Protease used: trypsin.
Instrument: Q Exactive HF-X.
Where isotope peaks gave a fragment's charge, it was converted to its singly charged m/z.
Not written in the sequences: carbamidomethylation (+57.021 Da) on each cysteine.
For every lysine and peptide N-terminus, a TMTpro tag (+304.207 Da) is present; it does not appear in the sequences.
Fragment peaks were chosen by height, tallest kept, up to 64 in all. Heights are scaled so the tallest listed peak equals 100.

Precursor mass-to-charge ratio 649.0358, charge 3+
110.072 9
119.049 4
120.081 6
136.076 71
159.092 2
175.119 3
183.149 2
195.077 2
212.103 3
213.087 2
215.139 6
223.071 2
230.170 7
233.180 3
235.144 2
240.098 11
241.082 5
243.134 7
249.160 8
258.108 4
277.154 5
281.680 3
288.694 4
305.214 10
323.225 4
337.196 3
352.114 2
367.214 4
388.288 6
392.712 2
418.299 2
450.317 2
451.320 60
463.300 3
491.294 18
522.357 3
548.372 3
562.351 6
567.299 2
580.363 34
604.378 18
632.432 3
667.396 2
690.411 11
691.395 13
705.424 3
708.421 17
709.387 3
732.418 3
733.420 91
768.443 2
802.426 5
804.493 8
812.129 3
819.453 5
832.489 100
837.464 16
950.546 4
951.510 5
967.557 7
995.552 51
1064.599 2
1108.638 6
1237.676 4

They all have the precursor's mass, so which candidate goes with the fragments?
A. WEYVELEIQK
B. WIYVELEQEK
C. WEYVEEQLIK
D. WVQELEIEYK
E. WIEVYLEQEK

It is E, WIEVYLEQEK. Series b and y, matched ions: 2 for A, 10 for B, 2 for C, 2 for D and 12 for E.

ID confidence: secure
Assigned peaks:
832.489,b4
733.420,b3
136.076,immonium Y
451.320,y1
995.552,b5
580.363,y2
604.378,b2
491.294,b1
708.421,y3
837.464,y4
691.395,y3-17
690.411,y3-18
240.098,internal EQ-18
305.214,cleaved tag
249.160,internal YL-28
804.493,a4
243.134,internal IE
967.557,a5
562.351,y2-18
1108.638,b6
215.139,internal IE-28
819.453,y4-18
277.154,internal YL
258.108,internal EQ
950.546,y5
1237.676,b7
705.424,a3
463.300,a1
281.680,y2-18^2
159.092,immonium W